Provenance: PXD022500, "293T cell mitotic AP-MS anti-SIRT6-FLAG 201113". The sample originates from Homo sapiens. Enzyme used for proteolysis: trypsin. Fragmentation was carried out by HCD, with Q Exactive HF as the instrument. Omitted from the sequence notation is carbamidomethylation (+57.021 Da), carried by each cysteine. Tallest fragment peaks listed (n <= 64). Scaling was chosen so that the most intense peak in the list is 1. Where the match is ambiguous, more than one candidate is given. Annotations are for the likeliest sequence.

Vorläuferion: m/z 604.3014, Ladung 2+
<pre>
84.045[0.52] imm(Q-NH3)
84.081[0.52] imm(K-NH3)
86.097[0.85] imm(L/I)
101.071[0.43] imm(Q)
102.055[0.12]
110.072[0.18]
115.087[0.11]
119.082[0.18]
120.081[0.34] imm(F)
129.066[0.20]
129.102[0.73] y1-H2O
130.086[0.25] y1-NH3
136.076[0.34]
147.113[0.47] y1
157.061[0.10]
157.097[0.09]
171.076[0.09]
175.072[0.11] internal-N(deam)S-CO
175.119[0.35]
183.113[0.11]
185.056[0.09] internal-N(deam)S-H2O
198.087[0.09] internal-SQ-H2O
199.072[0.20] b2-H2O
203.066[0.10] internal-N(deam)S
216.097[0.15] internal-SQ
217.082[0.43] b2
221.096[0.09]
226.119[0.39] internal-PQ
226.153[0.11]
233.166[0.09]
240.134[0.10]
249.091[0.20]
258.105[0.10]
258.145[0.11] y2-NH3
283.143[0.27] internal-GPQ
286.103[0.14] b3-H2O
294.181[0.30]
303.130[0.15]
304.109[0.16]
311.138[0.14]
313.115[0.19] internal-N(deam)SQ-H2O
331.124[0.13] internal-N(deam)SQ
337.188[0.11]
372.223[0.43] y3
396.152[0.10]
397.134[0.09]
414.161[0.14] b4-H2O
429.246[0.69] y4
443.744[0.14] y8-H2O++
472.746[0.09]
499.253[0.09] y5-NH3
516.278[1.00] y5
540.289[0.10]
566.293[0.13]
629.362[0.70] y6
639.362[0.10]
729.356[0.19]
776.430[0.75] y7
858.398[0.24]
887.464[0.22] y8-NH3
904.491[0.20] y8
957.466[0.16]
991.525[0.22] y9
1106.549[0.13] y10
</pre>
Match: TN(deam)SQFLSGPQK (0.99)
Modifications: deamidation on N2
Chemical formula: C52H82N14O19
Backbone bonds with an ion: 9 of 10
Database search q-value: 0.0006
Source protein: U3 small nucleolar RNA-associated protein 25 homolog (UTP25, Q68CQ4)
Location: 260-270
Taxon: Homo sapiens
Residues the ladder does not order: P9-Q10